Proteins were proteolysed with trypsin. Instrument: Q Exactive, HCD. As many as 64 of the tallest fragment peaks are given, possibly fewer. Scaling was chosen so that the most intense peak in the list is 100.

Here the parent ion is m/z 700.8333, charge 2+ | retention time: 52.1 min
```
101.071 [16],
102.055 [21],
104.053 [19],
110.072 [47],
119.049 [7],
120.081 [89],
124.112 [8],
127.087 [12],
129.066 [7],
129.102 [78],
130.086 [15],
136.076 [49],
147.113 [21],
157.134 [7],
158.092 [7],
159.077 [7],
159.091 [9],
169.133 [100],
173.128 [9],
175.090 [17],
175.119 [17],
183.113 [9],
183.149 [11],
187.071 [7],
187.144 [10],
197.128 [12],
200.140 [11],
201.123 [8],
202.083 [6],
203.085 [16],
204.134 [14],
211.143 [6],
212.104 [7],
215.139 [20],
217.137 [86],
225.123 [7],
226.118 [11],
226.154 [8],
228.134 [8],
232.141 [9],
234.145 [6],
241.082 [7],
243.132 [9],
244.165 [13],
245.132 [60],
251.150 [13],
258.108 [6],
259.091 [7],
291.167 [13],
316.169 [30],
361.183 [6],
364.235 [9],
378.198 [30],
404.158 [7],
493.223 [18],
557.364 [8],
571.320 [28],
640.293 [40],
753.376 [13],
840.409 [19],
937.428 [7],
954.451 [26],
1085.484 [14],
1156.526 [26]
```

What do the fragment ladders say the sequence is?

The precursor at m/z 700.8333, charge 2+, has a neutral mass of 1399.652 Da.

Start at 19.018 (water plus a proton) and follow the y series from the C-terminus:
y1 147.113: +128.095 = K
y2 204.134: +57.021 = G
y3 291.167: +87.033 = S
y4 378.198: +87.031 = S
y5 493.223: +115.025 = D
y6 640.293: +147.070 = F
y7 753.376: +113.083 = L/I
y8 840.409: +87.033 = S
y9 954.451: +114.042 = N
y10 1085.484: +131.033 = M
y11 1156.526: +71.042 = A
Remaining mass between the last y ion and MH+: 244.13 = tentatively F + P, or L/I + M, order unknown

b series from the N-terminal end, starting value H+ (1.007):
b2 245.132: +244.125 = tentatively F + P, or L/I + M, order unknown
b3 316.169: +71.037 = A

The steps fix [244.125 Da]AMNSLFDSSGK, where a mass stands for residues that they leave open. Each L may be isoleucine.

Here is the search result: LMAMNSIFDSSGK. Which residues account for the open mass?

244.125 = LM (calculated 244.125)
The whole peptide comes to 1399.648 Da, against 1399.652 measured.

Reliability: firm, 99%
Fragment matches: {"y(1)": 147.113, "y(2)": 204.134, "y(3)": 291.167, "y(4)": 378.198, "y(5)": 493.223, "y(6)": 640.293, "y(7)": 753.376, "y(8)": 840.409, "y(9)": 954.451, "y(10)": 1085.484, "y(11)": 1156.526, "b(2)": 245.132, "b(3)": 316.169, "y(1)-H2O": 129.102, "y(1)-NH3": 130.086, "y(9)-NH3": 937.428, "a(2)": 217.137, "int. SI-CO": 173.128, "int. MA-CO": 175.090, "int. SI-H2O": 183.113, "int. SI": 201.123, "int. NS": 202.083, "int. MA": 203.085, "int. AMNS": 404.158, "imm(M)": 104.053, "imm(F)": 120.081}